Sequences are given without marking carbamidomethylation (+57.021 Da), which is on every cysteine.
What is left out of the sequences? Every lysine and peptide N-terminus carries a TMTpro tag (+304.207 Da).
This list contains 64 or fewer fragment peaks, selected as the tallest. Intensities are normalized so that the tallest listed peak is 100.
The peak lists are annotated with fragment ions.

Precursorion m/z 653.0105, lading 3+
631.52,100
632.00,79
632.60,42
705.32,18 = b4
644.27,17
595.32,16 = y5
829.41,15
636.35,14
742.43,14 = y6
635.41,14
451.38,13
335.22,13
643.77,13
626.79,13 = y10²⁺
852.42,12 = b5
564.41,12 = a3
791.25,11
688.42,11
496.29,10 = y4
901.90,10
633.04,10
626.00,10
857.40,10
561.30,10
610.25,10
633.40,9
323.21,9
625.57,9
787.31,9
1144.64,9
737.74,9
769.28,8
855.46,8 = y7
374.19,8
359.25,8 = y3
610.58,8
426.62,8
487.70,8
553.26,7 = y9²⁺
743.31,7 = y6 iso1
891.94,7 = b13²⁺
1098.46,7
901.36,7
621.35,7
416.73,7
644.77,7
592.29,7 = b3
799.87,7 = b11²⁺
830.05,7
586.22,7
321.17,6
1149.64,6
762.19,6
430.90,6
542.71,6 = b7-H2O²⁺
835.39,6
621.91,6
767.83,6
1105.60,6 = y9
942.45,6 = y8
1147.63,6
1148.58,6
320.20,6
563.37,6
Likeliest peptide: ETGLM[Oxidation]YSIM[Oxidation]VHALR (99%)
Mods: oxidation on M5 and oxidation on M9; Explained intensity: 21%; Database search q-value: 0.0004; From protein: DNA-dependent protein kinase catalytic subunit (PRKDC, P78527); Protein's organism: Homo sapiens; Neutral mass: 1956.010 Da; Residues the ladder does not order: E1-G3, A12-L13

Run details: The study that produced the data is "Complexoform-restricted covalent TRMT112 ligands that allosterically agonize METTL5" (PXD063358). Source species: Homo sapiens. The sample: strain: Ramos; material: cells; extract: streptavidin enrichment of probe-labelled proteins (protein-directed ABPP); method: TMT multiplex, MS3, Orbitrap; multiplexed conditions: DMSO or competitors FWG-1A, FWG-1B, FWG-2A, FWG-2B (50 µM, 3 h) followed by alkyne probes FWG-3A, FWG-3B, FWG-4A, FWG-4B (10 µM, 1 h); fraction: 10. Cleavage enzyme: trypsin. The experiment used CID for fragmentation. Fragment masses are of low resolution, good to about 0.5 m/z.